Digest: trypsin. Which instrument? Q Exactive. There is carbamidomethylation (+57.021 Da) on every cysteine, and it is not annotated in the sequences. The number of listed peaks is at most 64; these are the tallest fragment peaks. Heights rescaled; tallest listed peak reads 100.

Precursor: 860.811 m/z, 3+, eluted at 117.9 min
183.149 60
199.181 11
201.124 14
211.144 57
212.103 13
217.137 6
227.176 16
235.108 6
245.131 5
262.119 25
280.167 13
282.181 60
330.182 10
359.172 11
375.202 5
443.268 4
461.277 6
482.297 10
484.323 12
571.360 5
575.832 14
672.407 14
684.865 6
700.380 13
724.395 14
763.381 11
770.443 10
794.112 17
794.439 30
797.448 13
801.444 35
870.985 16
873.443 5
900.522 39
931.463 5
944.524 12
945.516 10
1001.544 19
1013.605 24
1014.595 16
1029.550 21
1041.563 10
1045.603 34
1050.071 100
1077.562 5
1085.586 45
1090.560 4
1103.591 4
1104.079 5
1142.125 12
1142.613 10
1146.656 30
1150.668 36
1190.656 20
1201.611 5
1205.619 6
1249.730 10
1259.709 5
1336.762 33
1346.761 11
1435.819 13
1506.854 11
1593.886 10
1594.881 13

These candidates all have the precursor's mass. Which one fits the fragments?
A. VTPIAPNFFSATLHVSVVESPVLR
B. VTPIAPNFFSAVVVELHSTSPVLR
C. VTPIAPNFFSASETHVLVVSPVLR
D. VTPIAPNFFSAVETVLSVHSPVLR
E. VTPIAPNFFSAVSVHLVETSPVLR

Answer: E, VTPIAPNFFSAVSVHLVETSPVLR. How many b and y ions does each candidate match? 15 for A, 17 for B, 15 for C, 16 for D and 23 for E.

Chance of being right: 99%
What each peak is:
1050.071: y19++
282.181: PIA internal
183.149: PI-CO internal
211.144: PI internal
1085.586: y20++
900.522: y8
1150.668: y10
801.444: y7
1336.762: y12
262.119: NF internal
1013.605: y9
1190.656: y22++
1001.544: y18++
870.985: y16++
672.407: y6
201.124: b2
575.832: y10++
1594.881: y15 isotope
212.103: PN internal
1435.819: y13
797.448: y15++
280.167: b3-H2O
944.524: y17++
1142.125: y21++
484.323: y4
1506.854: y14
359.172: PNF internal
1041.563: y19-NH3++
1593.886: y15
482.297: b5
1249.730: y11
235.108: FS internal
571.360: y5